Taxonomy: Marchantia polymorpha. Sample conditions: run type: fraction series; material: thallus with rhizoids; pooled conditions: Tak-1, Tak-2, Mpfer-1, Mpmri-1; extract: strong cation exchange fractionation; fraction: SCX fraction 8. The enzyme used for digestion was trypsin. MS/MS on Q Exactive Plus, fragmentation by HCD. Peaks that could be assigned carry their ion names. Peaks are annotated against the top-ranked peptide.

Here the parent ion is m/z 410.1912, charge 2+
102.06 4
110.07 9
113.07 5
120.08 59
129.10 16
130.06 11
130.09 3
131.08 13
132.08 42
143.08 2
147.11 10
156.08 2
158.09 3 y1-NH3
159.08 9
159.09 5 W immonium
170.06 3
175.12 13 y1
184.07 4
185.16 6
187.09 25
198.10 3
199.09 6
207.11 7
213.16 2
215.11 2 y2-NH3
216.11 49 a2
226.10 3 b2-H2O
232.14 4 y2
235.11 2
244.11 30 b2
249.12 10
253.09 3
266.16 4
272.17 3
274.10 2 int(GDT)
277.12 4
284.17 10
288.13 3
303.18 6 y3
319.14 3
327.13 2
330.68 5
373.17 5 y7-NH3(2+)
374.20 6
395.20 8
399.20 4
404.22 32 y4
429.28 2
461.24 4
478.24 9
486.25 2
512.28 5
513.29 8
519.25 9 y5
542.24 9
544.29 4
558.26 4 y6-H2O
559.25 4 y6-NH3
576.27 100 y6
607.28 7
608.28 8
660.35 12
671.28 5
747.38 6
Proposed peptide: GWGDTAGR - very strong, 99%
Formula: C34H50N12O12
Error: +0.9 ppm
From protein: Sucrose synthase (MARPO_0122s0057, A0A2R6W9W3)
Species: Marchantia polymorpha
Neutral mass: 818.368 Da
Order not fixed by the main ion series: G1-W2